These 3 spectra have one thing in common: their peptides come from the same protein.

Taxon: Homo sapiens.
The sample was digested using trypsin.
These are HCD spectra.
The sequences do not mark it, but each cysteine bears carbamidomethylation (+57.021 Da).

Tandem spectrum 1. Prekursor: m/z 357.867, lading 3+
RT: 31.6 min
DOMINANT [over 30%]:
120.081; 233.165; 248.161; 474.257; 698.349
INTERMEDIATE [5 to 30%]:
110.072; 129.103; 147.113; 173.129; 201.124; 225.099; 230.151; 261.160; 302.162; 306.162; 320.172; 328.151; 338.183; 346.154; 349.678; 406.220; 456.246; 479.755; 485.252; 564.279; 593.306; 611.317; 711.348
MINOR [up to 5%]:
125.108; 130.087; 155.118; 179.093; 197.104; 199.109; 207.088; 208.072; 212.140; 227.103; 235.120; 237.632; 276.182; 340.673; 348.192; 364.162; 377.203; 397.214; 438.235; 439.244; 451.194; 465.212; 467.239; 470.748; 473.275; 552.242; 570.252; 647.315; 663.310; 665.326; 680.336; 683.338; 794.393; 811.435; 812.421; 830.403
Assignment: LFLSHPQ(deam)TK
Match probability: 0.99
Annotated peaks:
110.072  imm H
120.081  imm F
129.103  y1-H2O
130.087  y1-NH3
147.113  y1
173.129  internal LS-CO
197.104  internal SH-CO
199.109  internal PQ(deam)-CO
201.124  internal LS
207.088  internal SH-H2O
225.099  internal SH
227.103  internal PQ(deam)
230.151  y2-H2O
233.165  a2
235.120  internal HP
237.632  y4++
248.161  y2
261.160  b2
306.162  y5++
320.172  y8+++
328.151  internal PQ(deam)T
338.183  internal LSH
340.673  y6-H2O++
348.192  internal FLS
349.678  y6++
364.162  internal HPQ(deam)
377.203  y3
397.214  y7-H2O++
406.220  y7++
451.194  internal SHPQ(deam)
456.246  y4-H2O
465.212  internal HPQ(deam)T
470.748  y8-H2O++
474.257  y4
479.755  y8++
485.252  internal FLSH
593.306  y5-H2O
611.317  y5
680.336  y6-H2O
698.349  y6
811.435  y7

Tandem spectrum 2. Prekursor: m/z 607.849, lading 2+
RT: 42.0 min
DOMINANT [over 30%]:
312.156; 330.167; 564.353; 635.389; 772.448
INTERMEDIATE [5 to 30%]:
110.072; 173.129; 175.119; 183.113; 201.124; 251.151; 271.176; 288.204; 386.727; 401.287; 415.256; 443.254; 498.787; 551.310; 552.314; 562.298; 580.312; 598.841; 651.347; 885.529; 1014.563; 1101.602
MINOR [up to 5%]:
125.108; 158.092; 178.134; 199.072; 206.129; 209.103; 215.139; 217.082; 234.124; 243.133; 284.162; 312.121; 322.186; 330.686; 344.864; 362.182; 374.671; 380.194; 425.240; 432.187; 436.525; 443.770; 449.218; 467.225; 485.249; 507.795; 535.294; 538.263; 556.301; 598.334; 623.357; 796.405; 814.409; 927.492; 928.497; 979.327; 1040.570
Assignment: LSELHAYILR
Match probability: 0.99
Annotated peaks:
110.072  imm H
158.092  y1-NH3
173.129  a2
175.119  y1
183.113  b2-H2O
199.072  internal SE-H2O
201.124  b2
209.103  internal HA
215.139  internal EL-CO
217.082  internal SE
243.133  internal EL
251.151  internal LH
271.176  y2-NH3
288.204  y2
312.156  b3-H2O
322.186  internal LHA
330.167  b3
362.182  internal ELH-H2O
380.194  internal ELH
386.727  y6++
401.287  y3
415.256  a4
425.240  b4-H2O
443.254  b4
467.225  internal SELH
485.249  internal LHAY
498.787  y8-H2O++
507.795  y8++
551.310  y9++
552.314  a5
562.298  b5-H2O
564.353  y4
580.312  b5
598.841  parent-H2O++
635.389  y5
651.347  b6
772.448  y6
796.405  b7-H2O
814.409  b7
885.529  y7
927.492  b8
1014.563  y8
1040.570  b9
1101.602  y9

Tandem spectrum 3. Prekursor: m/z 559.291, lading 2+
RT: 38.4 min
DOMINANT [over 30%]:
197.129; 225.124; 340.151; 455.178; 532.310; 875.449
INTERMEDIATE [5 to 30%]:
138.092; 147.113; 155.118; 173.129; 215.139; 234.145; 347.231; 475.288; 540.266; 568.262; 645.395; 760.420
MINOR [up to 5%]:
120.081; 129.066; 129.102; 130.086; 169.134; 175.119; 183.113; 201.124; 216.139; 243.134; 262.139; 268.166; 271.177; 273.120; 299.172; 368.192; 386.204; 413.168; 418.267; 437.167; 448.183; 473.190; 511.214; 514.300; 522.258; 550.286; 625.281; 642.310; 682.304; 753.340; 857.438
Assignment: (ac)-SIDDIGGALSK
Match probability: 0.99
Annotated peaks:
129.066  internal GA
129.102  y1-H2O
130.086  y1-NH3
147.113  y1
173.129  internal LS-CO
183.113  internal LS-H2O
201.124  internal LS
215.139  a2
225.124  b2-H2O
234.145  y2
243.134  b2
299.172  internal IGGA
340.151  b3-H2O
347.231  y3
418.267  y4
455.178  b4-H2O
473.190  b4
475.288  y5
514.300  y6-H2O
532.310  y6
550.286  parent-H2O++
568.262  b5-H2O
625.281  b6-H2O
645.395  y7
682.304  b7-H2O
753.340  b8-H2O
760.420  y8
857.438  y9-H2O
875.449  y9

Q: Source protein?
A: Hemoglobin subunit zeta (HBZ, P02008).

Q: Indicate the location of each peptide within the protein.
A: LFLSHPQTK (33-41), SIDDIGGALSK (73-83), LSELHAYILR (84-93).

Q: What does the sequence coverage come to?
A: covered=30; length=142 residues; coverage=21%